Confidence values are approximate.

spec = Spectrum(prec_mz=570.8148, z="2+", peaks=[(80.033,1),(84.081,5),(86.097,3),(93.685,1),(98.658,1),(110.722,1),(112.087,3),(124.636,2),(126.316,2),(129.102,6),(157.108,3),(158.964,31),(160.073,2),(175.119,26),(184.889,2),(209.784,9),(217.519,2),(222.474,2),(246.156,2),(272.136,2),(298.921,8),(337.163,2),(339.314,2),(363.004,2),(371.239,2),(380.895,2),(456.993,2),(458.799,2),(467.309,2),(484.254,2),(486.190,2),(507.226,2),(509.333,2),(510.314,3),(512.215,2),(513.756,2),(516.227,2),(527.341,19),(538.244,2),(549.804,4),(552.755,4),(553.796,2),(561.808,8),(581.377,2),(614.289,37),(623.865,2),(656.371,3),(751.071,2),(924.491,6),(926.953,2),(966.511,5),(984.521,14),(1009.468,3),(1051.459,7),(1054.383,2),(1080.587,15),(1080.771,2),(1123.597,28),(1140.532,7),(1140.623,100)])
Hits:
* RDINDPVRR (confident, 98%)
Backbone bonds with an ion: 4 of 8 | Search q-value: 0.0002 | Protein match: Sulfurtransferase (NVIE_000340, A0A060HM05) | Residues: 76-84 | Species: Nitrososphaera viennensis
Interpreted peaks: 86.097 imm(L/I), 112.087 imm(R-17), 157.108 y(1)-18, 175.119 y(1), 272.136 b(2), 484.254 y(8)-17(2+), 509.333 y(4)-18, 510.314 y(4)-17, 527.341 y(4), 561.808 prec-18(2+), 614.289 b(5), 966.511 b(8), 984.521 y(8), 1140.623 prec

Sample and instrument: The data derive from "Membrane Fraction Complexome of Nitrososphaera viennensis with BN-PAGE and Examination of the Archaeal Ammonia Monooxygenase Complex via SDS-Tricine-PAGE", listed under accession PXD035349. The sample comes from Nitrososphaera viennensis EN76. Digestion: trypsin. Instrument: Q Exactive HF. Charge deconvolution was applied to those fragments whose charge was readable.